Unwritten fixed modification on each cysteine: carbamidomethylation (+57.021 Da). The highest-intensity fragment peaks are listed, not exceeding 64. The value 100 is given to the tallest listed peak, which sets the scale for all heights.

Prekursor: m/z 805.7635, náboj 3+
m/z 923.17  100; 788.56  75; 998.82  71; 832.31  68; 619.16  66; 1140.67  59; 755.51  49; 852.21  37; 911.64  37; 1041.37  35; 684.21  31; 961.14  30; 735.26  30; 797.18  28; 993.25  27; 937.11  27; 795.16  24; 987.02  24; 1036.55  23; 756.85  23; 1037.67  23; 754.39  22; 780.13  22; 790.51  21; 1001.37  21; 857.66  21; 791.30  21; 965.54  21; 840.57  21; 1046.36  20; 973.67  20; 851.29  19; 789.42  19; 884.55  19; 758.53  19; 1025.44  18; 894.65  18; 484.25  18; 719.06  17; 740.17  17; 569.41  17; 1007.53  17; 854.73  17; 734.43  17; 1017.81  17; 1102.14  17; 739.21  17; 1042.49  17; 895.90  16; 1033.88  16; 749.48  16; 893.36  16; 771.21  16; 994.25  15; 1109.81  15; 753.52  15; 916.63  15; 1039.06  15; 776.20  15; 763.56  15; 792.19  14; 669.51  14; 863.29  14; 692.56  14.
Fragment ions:
  619.16 y11²⁺
  669.51 y12²⁺
  719.06 y13²⁺
  832.31 y15²⁺
  753.52 b7
  911.64 b17²⁺
  1025.44 b19²⁺ or y9-NH3
First choice: VMNVPIVPEVTPPDGLYDINPK[Label:13C(6)15N(2)] - 0.40

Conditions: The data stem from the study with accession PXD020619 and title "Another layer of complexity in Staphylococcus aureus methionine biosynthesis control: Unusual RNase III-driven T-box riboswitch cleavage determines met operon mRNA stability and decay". The sample under study is from Staphylococcus aureus subsp. aureus str. Newman. Protein cleavage by trypsin. Precursor fragmentation: CID. Fragment masses are of low resolution, good to about 0.5 m/z.